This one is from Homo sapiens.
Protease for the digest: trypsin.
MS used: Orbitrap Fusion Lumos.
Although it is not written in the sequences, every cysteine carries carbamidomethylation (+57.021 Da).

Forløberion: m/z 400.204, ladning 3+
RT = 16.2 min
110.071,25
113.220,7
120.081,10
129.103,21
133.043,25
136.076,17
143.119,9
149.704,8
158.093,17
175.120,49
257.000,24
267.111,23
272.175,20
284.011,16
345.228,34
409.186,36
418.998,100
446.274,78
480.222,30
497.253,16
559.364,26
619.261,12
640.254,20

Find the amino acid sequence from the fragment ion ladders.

The 3+ precursor ion, m/z 400.204, has neutral mass 1197.590 Da.

Start at 19.018 (water plus a proton) and follow the y series from the C-terminus:
y1 175.120: +156.102 = R
y3 345.228: +170.108 = perhaps A + V, or G + L/I (order unknown)
y4 446.274: +101.046 = T
y5 559.364: +113.090 = L/I
Remaining mass between the last y ion and MH+: 639.23 = an open gap

From the N-terminus, the b series, with one proton (1.007) as its origin:
b2 267.111: +266.104 = perhaps E + H (order unknown)
b4 409.186: +142.075 = perhaps A + A
b5 480.222: +71.036 = A
b6 640.254: +160.032 = C(+57.02)

Partial sequence: <266.104><142.075>ACLT<170.108>R. Read L as L or I.

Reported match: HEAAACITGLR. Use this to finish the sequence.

HE accounts for the 266.104 gap (calc. 266.102).
AA accounts for the 142.075 gap (calc. 142.074).
GL accounts for the 170.108 gap (calc. 170.106).
Peptide mass: 1197.592 Da (calculated).

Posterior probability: 0.99
Explained peaks:
175.120: y1
345.228: y3
446.274: y4
559.364: y5
267.111: b2
409.186: b4
480.222: b5
640.254: b6
158.093: y1-NH3
110.071: imm H
133.043: imm C(cam)